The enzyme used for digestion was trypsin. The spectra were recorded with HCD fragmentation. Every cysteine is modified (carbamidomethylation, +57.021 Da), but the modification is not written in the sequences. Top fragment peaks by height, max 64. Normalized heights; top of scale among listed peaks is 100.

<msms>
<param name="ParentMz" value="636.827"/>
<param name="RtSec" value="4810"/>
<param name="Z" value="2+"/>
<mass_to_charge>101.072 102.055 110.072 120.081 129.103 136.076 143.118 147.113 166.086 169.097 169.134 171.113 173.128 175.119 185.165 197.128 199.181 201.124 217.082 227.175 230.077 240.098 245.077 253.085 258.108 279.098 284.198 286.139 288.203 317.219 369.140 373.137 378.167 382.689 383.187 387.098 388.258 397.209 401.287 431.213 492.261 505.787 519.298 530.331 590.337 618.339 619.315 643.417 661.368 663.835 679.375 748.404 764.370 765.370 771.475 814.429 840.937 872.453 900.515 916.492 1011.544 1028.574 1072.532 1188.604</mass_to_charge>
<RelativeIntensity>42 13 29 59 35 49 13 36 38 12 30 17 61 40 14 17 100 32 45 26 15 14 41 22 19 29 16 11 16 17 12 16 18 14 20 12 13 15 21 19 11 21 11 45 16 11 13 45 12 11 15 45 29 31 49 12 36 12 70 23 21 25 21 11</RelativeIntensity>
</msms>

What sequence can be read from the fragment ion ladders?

The precursor ion at m/z 636.827 carries charge 2+, so its neutral mass is 1271.639 Da.

y series, read from the C-terminus, beginning at water plus a proton (19.018):
y1 175.119: +156.101 = R
y2 288.203: +113.084 = L/I
y3 401.287: +113.084 = L/I
y4 530.331: +129.044 = E
y5 643.417: +113.086 = L/I
y6 771.475: +128.058 = Q
y7 900.515: +129.040 = E
y8 1028.574: +128.059 = Q
The last y ion falls 244.07 short of MH+, which corresponds to a gap consistent with D + E, or M(+15.99) + P

b-ion ladder, read starting at the N-terminus, from a single proton (1.007):
b2 245.077: +244.070 = a gap consistent with D + E, or M(+15.99) + P
b3 373.137: +128.060 = Q

That gives (244.070 Da)QEQLELLR; these steps do not settle the rest. L = Leu or Ile.

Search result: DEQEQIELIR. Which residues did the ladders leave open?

244.070: DE, 244.070 by calculation
The peptide's calculated mass is 1271.636 Da.

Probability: 0.99
Identified fragments: y(1) 175.119 | y(2) 288.203 | y(3) 401.287 | y(4) 530.331 | y(5) 643.417 | y(6) 771.475 | y(7) 900.515 | y(8) 1028.574 | b(2) 245.077 | b(3) 373.137 | y(8)-NH3 1011.544 | y(8)-H2O^2 505.787 | a(2) 217.082 | imm. Q 101.072 | imm. E 102.055